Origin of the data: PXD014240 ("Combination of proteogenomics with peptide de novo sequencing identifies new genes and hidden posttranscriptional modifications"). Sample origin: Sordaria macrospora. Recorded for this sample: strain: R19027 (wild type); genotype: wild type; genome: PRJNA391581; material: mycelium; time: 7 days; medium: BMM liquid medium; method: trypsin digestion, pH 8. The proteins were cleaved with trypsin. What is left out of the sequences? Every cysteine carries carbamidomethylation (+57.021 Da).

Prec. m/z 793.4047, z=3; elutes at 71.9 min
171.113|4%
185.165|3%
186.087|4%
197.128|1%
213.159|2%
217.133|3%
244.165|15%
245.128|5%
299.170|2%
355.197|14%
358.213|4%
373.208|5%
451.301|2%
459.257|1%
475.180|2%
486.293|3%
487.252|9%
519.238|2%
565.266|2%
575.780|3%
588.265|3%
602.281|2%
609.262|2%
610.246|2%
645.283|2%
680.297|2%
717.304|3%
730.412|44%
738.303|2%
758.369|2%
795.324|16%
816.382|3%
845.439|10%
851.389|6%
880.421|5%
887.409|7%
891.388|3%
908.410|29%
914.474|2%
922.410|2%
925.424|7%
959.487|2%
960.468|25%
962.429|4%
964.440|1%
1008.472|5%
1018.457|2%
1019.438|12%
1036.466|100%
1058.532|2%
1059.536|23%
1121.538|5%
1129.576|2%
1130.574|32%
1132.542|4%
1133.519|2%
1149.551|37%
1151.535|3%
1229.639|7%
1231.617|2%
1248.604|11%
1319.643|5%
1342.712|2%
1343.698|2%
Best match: NAIEHDDIQIVAVN(deam)DPFIEPK
How sure: 0.99
Also possible: none found
Precursor error: +5.1 ppm
Bonds covered: 16 of 20
Protein's organism: Sordaria macrospora
Peak annotations: int(VA) at 171.113, int(IV-CO) at 185.165, b(2) at 186.087, int(IV) at 213.159, int(PF-CO) at 217.133, y(2) at 244.165, int(PF) at 245.128, b(3) at 299.170, y(3)-H2O at 355.197, int(PFI) at 358.213, y(3) at 373.208, int(N(deam)DPF) at 475.180, y(4) at 486.293, int(PFIE) at 487.252, b(5) at 565.266, b(6) at 680.297, y(6) at 730.412, b(14)-H2O²⁺ at 758.369, b(7) at 795.324, b(15)-NH3²⁺ at 816.382, y(7) at 845.439, b(8)-NH3 at 891.388, b(8) at 908.410, y(8) at 960.468, a(9) at 1008.472, b(9)-H2O at 1018.457, b(9)-NH3 at 1019.438, b(9) at 1036.466, y(9) at 1059.536, y(10) at 1130.574, b(10) at 1149.551, y(11) at 1229.639, b(11) at 1248.604, b(12) at 1319.643, y(12) at 1342.712